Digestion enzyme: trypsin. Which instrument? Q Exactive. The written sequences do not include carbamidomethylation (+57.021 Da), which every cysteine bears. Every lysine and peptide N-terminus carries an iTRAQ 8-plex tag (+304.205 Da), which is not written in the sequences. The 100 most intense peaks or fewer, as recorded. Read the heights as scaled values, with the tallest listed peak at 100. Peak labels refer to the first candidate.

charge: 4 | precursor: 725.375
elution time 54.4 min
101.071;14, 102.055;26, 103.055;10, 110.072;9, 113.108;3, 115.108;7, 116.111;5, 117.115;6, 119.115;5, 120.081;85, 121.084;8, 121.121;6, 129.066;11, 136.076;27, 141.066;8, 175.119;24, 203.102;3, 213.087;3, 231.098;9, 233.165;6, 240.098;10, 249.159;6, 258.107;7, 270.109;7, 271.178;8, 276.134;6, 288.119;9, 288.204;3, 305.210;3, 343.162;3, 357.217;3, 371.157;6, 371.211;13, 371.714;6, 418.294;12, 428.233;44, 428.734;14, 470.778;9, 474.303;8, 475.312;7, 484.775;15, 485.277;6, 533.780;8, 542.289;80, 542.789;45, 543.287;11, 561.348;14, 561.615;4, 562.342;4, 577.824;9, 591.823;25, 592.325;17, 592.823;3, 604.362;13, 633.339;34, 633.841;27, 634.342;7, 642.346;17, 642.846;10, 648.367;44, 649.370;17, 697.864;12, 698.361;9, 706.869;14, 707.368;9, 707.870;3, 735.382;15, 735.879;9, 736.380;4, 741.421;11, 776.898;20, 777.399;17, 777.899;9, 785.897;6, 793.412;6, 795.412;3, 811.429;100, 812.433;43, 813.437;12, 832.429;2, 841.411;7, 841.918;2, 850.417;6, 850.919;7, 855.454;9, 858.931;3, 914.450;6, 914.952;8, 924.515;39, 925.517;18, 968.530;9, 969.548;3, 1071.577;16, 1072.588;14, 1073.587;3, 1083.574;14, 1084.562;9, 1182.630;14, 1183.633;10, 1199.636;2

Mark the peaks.
175.12 (y1), 288.20 (y2), 474.30 (y4), 648.37 (y6), 811.43 (y7), 924.52 (y8), 1071.58 (y9), 1199.64 (y10), 858.93 (y15²⁺), 418.29 (b1), 475.31 (b2), 604.36 (b3), 741.42 (b4), 371.21 (b4²⁺), 855.45 (b5), 428.23 (b5²⁺), 968.53 (b6), 484.78 (b6²⁺), 1083.57 (b7), 542.29 (b7²⁺), 1182.63 (b8), 591.82 (b8²⁺), 642.35 (b9²⁺), 706.87 (b10²⁺), 735.38 (b11²⁺), 785.90 (b12²⁺), 850.42 (b13²⁺), 914.45 (b14²⁺), 271.18 (y2-NH3), 793.41 (y7-H2O), 533.78 (b7-NH3²⁺), 633.34 (b9-H2O²⁺), 697.86 (b10-H2O²⁺), 776.90 (b12-H2O²⁺), 841.41 (b13-H2O²⁺), 203.10 (int. TE-CO), 213.09 (int. TE-H2O), 231.10 (int. TE), 240.10 (int. EQ-H2O), 258.11 (int. EQ), 270.11 (int. TEG-H2O), 276.13 (int. QF), 288.12 (int. TEG), 343.16 (int. NID), 101.07 (Q immonium), 102.06 (E immonium), 110.07 (H immonium), 136.08 (Y immonium), 305.21 (intact tag), 113.11 (tag reporter), 115.11 (tag reporter), 116.11 (tag reporter), 117.12 (tag reporter), 119.12 (tag reporter), 121.12 (tag reporter), 371.71 (b4²⁺ iso1), 428.73 (b5²⁺ iso1), 485.28 (b6²⁺ iso1), 542.79 (b7²⁺ iso1), 543.29 (b7²⁺ iso2), 592.33 (b8²⁺ iso1), 592.82 (b8²⁺ iso2), 633.84 (b9-H2O²⁺ iso1), 634.34 (b9-H2O²⁺ iso2), 642.85 (b9²⁺ iso1), 649.37 (y6 iso1), 698.36 (b10-H2O²⁺ iso1), 707.37 (b10²⁺ iso1), 707.87 (b10²⁺ iso2), 735.88 (b11²⁺ iso1), 736.38 (b11²⁺ iso2), 777.40 (b12-H2O²⁺ iso1), 777.90 (b12-H2O²⁺ iso2), 812.43 (y7 iso1), 813.44 (y7 iso2), 841.92 (b13-H2O²⁺ iso1), 850.92 (b13²⁺ iso1), 914.95 (b14²⁺ iso1), 925.52 (y8 iso1), 1072.59 (y9 iso1), 1073.59 (y9 iso2), 1183.63 (b8 iso1)

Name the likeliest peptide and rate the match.
LGEHNIDVTEGTEQFIYSSSVIR
Assignment confidence: 0.99

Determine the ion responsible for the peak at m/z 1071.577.
For m/z 1071.577, the assignment is y9: the last 9 residues (FIYSSSVIR), charge 1+.